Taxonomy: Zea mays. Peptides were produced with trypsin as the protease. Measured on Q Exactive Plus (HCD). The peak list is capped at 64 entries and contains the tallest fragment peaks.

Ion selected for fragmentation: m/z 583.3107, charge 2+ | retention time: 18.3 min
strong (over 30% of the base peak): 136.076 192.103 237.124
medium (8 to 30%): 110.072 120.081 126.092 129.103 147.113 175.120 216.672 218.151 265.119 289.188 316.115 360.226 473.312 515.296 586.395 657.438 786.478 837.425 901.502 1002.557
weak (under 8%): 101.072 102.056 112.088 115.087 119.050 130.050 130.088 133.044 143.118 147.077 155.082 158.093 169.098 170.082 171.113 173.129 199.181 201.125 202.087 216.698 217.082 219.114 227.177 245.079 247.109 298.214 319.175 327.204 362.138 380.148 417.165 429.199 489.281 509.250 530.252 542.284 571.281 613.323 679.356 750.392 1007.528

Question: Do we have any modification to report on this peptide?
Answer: No, nothing to report.

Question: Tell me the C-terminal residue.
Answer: That is lysine (K).

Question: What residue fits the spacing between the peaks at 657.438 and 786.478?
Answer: Peak-to-peak difference 129.040; matches glutamate (E), residue mass 129.043.

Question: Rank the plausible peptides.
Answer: YTDEALIAAAK
Confidence in the match: 0.99

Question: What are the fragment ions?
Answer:
147.113 → y1
218.151 → y2
289.188 → y3
360.226 → y4
473.312 → y5
586.395 → y6
657.438 → y7
786.478 → y8
901.502 → y9
1002.557 → y10
265.119 → b2
380.148 → b3
129.103 → y1-H2O
130.088 → y1-NH3
201.125 → y2-NH3
247.109 → b2-H2O
362.138 → b3-H2O
237.124 → a2
199.181 → LI-CO internal
217.082 → TD internal
227.177 → LI internal
245.079 → DE internal
298.214 → ALI internal
316.115 → DEA internal
327.204 → IAAA internal
417.165 → TDEA internal
429.199 → DEAL internal
102.056 → imm(E)
136.076 → imm(Y)

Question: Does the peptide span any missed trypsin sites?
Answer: Count: 0.

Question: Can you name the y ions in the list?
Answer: y1, y2, y3, y4, y5, y6, y7, y8, y9 and y10.

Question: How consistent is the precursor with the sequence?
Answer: Taking 583.3086 as the calculated m/z, the error equals +3.6 ppm.

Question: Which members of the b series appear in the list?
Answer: b2 and b3.